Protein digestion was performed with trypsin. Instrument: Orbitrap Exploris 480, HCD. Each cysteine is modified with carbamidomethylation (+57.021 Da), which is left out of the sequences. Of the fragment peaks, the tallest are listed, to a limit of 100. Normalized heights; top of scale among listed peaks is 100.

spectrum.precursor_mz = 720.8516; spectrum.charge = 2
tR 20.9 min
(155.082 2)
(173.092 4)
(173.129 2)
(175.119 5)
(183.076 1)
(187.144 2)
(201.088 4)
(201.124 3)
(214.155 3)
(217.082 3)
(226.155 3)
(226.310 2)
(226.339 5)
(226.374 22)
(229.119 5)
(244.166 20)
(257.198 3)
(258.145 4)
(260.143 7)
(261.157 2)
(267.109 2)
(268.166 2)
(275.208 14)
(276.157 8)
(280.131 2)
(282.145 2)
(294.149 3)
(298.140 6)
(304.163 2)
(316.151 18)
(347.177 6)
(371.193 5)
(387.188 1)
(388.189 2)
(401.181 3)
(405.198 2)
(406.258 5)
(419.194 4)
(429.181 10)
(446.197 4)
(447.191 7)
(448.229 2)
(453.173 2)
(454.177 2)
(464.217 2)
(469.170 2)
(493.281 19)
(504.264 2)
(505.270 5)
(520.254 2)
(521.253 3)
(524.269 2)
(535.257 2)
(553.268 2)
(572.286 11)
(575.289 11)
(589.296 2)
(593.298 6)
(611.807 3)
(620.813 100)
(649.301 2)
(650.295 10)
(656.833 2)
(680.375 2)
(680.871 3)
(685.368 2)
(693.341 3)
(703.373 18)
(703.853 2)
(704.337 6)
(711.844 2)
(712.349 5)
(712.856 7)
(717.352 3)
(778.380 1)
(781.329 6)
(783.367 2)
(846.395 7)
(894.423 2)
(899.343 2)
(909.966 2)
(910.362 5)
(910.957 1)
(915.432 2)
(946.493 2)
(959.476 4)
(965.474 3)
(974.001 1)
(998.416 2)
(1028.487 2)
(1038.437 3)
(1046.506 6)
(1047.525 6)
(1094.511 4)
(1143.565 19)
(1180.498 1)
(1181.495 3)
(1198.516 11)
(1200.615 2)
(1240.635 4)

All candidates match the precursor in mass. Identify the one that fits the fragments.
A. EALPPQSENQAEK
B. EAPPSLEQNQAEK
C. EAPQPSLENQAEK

It is B, EAPPSLEQNQAEK. Count of matched b and y ions: 6 for A, 12 for B and 9 for C.

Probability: 0.99
What each peak is: 276.157: y2; 589.296: y5; 717.352: y6; 846.395: y7; 959.476: y8; 1046.506: y9; 1143.565: y10; 572.286: y10²⁺; 620.813: y11²⁺; 201.088: b2; 298.140: b3; 1094.511: b10; 258.145: y2-H2O; 611.807: y11-H2O²⁺; 183.076: b2-H2O; 280.131: b3-H2O; 464.217: b5-H2O; 173.092: a2; 711.844: prec-H2O²⁺; 282.145: int PPS; 371.193: int LEQ; 524.269: int PPSLE